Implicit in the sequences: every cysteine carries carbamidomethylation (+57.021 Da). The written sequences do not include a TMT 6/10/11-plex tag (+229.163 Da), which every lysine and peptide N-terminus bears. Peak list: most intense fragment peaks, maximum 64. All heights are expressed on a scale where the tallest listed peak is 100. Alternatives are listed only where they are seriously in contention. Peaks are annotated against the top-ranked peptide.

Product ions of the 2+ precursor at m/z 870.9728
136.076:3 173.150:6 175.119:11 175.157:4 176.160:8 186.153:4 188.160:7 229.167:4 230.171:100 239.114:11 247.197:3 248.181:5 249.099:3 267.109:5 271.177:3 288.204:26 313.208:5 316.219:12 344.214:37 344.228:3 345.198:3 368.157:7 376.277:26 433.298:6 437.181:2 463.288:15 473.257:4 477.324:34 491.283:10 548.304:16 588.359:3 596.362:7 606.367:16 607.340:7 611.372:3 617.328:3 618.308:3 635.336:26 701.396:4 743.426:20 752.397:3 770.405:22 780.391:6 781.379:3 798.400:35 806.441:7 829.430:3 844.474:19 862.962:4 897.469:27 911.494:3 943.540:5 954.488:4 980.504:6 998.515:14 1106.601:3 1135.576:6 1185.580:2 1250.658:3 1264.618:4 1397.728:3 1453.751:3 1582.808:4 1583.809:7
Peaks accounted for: y1 at 376.28, y2 at 477.32, y3 at 606.37, y4 at 743.43, y5 at 844.47, y6 at 943.54, y7 at 1106.60, y9 at 1250.66, y10 at 1397.73, b1 at 344.21, b2 at 491.28, b3 at 548.30, b4 at 635.34, b5 at 798.40, b6 at 897.47, b7 at 998.52, b8 at 1135.58, b9 at 1264.62, y3-H2O at 588.36, b4-H2O at 617.33, b4-NH3 at 618.31, b5-H2O at 780.39, b5-NH3 at 781.38, b7-H2O at 980.50, a1 at 316.22, a2 at 463.29, a4 at 607.34, a5 at 770.41, int. TH at 239.11, int. HE-H2O at 249.10, int. HE at 267.11, int. THE at 368.16, imm. Y at 136.08, whole tag at 230.17
Proposed peptide: NFGSYVTHETK 0.99
Modifications: only the fixed ones | Calculated mass: 1739.9248 Da | Precursor mass error: +3.6 ppm | Cleavages seen: 10 of 10 | Residues whose order the peaks leave open: none

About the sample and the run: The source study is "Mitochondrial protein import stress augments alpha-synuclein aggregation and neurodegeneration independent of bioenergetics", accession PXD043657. Sample organism: Mus musculus. The sample: material: spinal cord, Triton X-100 insoluble fraction; extract: 0.5% Triton X-100 insoluble fraction. The proteins were cleaved with trypsin. The instrument in this experiment was Orbitrap Fusion Lumos.